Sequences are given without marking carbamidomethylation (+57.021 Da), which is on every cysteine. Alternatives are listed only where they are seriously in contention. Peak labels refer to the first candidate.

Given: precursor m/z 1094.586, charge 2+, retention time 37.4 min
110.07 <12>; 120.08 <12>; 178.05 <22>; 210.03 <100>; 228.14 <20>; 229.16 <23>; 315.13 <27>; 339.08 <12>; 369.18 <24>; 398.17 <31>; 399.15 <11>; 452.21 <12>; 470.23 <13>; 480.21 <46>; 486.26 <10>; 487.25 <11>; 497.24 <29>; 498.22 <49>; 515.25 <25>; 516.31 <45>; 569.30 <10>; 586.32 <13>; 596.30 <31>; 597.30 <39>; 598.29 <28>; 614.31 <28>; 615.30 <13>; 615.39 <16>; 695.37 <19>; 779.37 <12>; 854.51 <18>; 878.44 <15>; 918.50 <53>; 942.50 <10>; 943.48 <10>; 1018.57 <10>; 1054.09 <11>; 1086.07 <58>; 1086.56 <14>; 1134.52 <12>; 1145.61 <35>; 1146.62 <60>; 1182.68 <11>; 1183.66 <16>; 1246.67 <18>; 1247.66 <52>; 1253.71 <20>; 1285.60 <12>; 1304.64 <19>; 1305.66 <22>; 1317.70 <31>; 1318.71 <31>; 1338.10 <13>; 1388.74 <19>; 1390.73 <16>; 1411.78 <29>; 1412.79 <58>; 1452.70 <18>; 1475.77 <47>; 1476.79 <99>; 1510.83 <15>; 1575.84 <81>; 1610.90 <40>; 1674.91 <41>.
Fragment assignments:
y5	516.31
y6	615.39
y9	918.50
y13	1246.67
y14	1317.70
y15	1388.74
y16	1475.77
b3	315.13
b5	515.25
b6	614.31
b10	942.50
y9-CH4SO	854.51
y13-CH4SO	1182.68
y14-CH4SO	1253.71
y16-CH4SO	1411.78
b4-H2O	398.17
b4-NH3	399.15
b5-H2O	497.24
b5-NH3	498.22
b6-H2O	596.30
b6-NH3	597.30
b7-H2O	695.37
a5	487.25
a6	586.32
precursor-NH3²⁺	1086.07
int. GAV	228.14
y14 iso1	1318.71
Top hit: QGETVVVSAATGAVGM[Oxidation]VVGQLAK [probable, 90%]
Monoisotopic mass: 2187.1569 Da; Explained intensity: 42%; Bonds covered: 10 of 22; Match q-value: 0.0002; Organism: Acanthamoeba castellanii; Observed mass: 2187.157 Da

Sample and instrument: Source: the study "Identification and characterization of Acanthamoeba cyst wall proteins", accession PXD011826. The sample was prepared from Acanthamoeba castellanii str. Neff. Recorded for this sample: strain: Neff; material: purified mature cyst walls. Enzyme: trypsin.